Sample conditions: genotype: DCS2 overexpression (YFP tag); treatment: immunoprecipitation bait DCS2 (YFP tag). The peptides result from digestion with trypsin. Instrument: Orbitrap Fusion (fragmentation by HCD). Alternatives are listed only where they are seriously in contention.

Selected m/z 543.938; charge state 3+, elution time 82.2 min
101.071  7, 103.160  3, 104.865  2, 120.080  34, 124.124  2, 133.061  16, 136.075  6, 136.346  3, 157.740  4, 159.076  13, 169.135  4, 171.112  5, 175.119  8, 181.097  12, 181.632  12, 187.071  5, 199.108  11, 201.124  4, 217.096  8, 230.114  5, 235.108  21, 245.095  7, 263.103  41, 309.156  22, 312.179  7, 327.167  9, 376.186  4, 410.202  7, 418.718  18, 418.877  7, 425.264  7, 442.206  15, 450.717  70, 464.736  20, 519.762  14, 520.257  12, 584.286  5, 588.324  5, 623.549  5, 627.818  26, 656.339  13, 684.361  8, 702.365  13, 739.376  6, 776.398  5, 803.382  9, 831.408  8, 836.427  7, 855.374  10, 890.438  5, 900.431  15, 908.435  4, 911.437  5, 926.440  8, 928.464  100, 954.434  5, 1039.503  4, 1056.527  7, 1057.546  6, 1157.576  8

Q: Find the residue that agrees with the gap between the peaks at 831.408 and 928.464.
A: A gap of 97.056 fits proline (P), residue mass 97.053.

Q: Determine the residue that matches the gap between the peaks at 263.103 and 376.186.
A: Here the gap is 113.083, a match for leucine or isoleucine (L/I) with its residue mass of 113.084.

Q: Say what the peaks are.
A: 101.07 [Q immonium] | 120.08 [F immonium] | 136.08 [Y immonium] | 171.11 [int PT-28] | 175.12 [y1] | 181.10 [int PT-18] | 199.11 [int PT] | 230.11 [int TQ] | 235.11 [a2] | 245.10 [b2-18] | 263.10 [b2] | 309.16 [int PTQ-18] | 312.18 [y2] | 327.17 [int PTQ] | 376.19 [b3] | 418.88 [y10(3+)] | 425.26 [y3] | 464.74 [y7(2+)] | 519.76 [y8-18(2+)] | 520.26 [y8-17(2+)] | 588.32 [y4] | 627.82 [y10(2+)] | 684.36 [y11(2+)] | 702.37 [y5] | 831.41 [y6] | 911.44 [y7-17] | 928.46 [y7] | 1039.50 [y8-17] | 1056.53 [y8] | 1157.58 [y9]

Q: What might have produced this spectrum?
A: FDLPTQPENYLHR (99%)